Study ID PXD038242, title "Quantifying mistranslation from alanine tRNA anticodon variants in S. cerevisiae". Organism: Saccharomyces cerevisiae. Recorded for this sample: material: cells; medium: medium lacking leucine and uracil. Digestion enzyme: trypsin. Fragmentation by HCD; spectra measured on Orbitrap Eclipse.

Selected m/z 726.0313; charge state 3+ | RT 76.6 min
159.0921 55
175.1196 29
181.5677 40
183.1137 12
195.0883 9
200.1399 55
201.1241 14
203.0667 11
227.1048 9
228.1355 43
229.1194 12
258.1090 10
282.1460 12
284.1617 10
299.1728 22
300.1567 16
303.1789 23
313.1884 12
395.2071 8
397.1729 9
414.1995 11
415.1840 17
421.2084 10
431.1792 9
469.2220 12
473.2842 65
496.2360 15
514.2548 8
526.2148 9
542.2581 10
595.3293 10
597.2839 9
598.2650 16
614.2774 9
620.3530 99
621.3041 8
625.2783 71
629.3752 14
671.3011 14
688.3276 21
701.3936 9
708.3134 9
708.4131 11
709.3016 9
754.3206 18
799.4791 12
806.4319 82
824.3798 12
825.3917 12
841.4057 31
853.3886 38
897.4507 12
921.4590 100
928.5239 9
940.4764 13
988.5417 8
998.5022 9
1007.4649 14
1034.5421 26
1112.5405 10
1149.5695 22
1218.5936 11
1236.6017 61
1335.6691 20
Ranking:
1) NLAQDEK[Acetyl]VSDLDWFK[Acetyl]QR | 0.90
Modifications: acetylation on K7 and acetylation on K15
Molecular formula: C96H146N26O32
Calculated monoisotopic mass: 2175.0596 Da
Precursor error: +5.7 ppm
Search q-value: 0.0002
Protein match: Multiple RNA-binding domain-containing protein 1 (MRD1, Q06106)
Order taken from the database: N1-L2, Q4-D5
Ions assigned:
* 175.1196 = y1+ +R
* 303.1789 = y2+ +Q
* 473.2842 = y3+ +K[Acetyl]
* 620.3530 = y4+ +F
* 806.4319 = y5+ +W
* 921.4590 = y6+ +D
* 1034.5421 = y7+ +L
* 1149.5695 = y8+ +D
* 1236.6017 = y9+ +S
* 1335.6691 = y10+ +V
* 228.1355 = b2+ +NL
* 299.1728 = b3+ +A
* 542.2581 = b5+ +QD
* 671.3011 = b6+ +E
* 841.4057 = b7+ +K[Acetyl]
* 421.2084 = b7++
* 940.4764 = b8+ +V
* 514.2548 = b9++ +S
* 395.2071 = y5-NH3++
* 1218.5936 = y9-H2O+
* 282.1460 = b3-NH3+
* 824.3798 = b7-NH3+
* 200.1399 = a2+
* 201.1241 = int DL-CO
* 203.0667 = int SD
* 229.1194 = int DL
* 300.1567 = int EK[Acetyl]
* 313.1884 = int LAQ
* 397.1729 = int DEK[Acetyl]-H2O
* 415.1840 = int DEK[Acetyl]
* 431.1792 = int SDLD
* 159.0921 = imm. W